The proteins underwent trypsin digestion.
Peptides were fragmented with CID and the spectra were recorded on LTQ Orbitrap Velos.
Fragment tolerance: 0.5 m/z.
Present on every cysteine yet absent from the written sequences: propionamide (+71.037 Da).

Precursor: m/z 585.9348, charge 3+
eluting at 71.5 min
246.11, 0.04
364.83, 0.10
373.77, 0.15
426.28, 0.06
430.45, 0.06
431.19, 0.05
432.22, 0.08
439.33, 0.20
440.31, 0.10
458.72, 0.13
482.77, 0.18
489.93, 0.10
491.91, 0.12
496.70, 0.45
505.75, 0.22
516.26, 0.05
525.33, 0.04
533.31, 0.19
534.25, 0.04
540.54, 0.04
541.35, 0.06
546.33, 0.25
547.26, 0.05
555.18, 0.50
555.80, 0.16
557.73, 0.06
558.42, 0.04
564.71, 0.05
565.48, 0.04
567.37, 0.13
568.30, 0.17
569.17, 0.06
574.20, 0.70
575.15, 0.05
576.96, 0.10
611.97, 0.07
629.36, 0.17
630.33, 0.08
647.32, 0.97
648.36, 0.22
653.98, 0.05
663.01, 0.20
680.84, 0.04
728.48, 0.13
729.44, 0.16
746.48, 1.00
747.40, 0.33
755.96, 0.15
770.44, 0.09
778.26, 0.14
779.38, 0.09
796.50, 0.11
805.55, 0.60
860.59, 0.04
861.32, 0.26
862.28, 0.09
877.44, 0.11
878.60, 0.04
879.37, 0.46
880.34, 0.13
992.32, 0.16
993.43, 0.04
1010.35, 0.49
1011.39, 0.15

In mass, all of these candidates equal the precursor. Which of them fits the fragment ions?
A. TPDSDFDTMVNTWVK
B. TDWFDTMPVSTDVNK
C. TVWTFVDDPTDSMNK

Selected: A, TPDSDFDTMVNTWVK.

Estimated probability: 99%
Peak identities: y2 at 246.11, y6^2 at 373.77, y3 at 432.22, y7^2 at 439.33, y8^2 at 489.93, b9-18^2 at 496.70, b9^2 at 505.75, y4 at 533.31, y4 M+1 at 534.25, b10-18^2 at 546.33, b10^2 at 555.18, y5-18 at 629.36, y5 at 647.32, y5 M+1 at 648.36, b12^2 at 663.01, y6-18 at 728.48, y6 at 746.48, y6 M+1 at 747.40, b13^2 at 755.96, y13-18^2 at 770.44, b7 at 778.26, b14-18^2 at 796.50, b14^2 at 805.55, b8-18 at 861.32, b8-18 M+1 at 862.28, y7 at 877.44, y7 M+1 at 878.60, b8 at 879.37, b8 M+1 at 880.34, b9-18 at 992.32, b9-18 M+1 at 993.43, b9 at 1010.35, b9 M+1 at 1011.39